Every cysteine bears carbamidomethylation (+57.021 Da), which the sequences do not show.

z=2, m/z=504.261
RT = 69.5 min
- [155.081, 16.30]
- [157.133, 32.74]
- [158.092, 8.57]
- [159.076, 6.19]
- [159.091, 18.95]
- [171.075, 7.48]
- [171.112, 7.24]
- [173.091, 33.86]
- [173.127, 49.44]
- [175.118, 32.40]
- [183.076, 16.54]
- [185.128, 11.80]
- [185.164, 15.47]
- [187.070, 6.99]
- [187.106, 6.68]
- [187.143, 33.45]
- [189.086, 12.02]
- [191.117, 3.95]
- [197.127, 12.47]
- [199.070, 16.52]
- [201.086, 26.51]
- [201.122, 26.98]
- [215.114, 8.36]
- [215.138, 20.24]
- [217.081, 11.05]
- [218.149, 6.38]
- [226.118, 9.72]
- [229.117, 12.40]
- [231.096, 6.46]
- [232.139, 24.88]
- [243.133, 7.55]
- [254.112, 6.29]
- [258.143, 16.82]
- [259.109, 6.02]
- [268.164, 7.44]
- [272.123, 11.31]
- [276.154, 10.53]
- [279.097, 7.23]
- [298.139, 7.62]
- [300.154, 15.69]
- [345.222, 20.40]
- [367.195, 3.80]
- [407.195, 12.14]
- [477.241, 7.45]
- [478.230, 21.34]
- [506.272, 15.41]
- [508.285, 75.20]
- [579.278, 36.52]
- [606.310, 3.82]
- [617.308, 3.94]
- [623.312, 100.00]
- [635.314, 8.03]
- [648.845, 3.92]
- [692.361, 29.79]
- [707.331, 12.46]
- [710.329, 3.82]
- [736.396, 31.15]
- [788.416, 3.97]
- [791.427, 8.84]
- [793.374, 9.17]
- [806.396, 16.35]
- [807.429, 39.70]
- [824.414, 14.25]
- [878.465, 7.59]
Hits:
1. EAALDYIGR: 99%
Molecular formula: C44H70N12O15 | Theoretical neutral mass: 1006.5084 Da
Fragment assignments: y5 623.312, y4 508.285, y7 807.429, a2 173.091, int AL-CO 157.133, y1 175.118, y6 736.396, int LD-CO 201.122, b2 201.086, y2 232.139, y3 345.222, b2-H2O 183.076, int ALD 300.154, int LD 229.117, int AL 185.128, b3 272.123, y1-NH3 158.092, y2-NH3 215.114, y8 878.465, int IG 171.112, int DY 279.097, b3-H2O 254.112, b4-H2O 367.195

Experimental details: Cleaved with trypsin. For these measurements the instrument was Q Exactive and fragmentation was done by HCD.